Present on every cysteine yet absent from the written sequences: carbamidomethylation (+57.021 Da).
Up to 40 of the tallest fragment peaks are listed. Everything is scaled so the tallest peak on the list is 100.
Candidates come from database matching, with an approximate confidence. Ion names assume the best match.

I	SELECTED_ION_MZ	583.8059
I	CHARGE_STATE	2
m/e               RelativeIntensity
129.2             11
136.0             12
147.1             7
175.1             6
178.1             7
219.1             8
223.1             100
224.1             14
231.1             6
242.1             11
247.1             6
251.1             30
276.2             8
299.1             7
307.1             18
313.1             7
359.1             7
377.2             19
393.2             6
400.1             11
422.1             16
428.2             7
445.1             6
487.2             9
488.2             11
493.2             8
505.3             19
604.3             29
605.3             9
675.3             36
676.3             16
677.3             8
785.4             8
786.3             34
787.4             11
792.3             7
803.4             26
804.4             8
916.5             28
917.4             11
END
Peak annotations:
147.1: y1 +K
276.2: y2 +E
377.2: y3 +T
505.3: y4 +Q
604.3: y5 +V
675.3: y6 +A
803.4: y7 +Q
916.5: y8 +L
251.1: b2 +SY
129.2: y1-H2O
487.2: y4-H2O
488.2: y4-NH3
785.4: y7-H2O
786.3: y7-NH3
393.2: y7-H2O^2+
223.1: a2
136.0: immonium Y
605.3: y5 iso1
676.3: y6 iso1
787.4: y7-NH3 iso1
804.4: y7 iso1
917.4: y8 iso1
Putative IDs:
- SYLQAVQTEK, secure
Modified residues: none
Monoisotopic mass: 1165.5979 Da
Precursor error: -0.6 ppm
Matched intensity: 74%
Cleavages seen: 8 of 9
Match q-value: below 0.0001
Protein: Photosystem I reaction center subunit III (Tery_1634, Q115B4)

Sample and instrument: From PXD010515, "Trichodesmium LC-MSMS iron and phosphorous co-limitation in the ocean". Sample species: Trichodesmium erythraeum IMS101. The sample: strain: IMS101. The peptides result from digestion with trypsin. Spectra from Orbitrap Fusion. Low-resolution MS/MS; allow 0.5 m/z on fragment masses.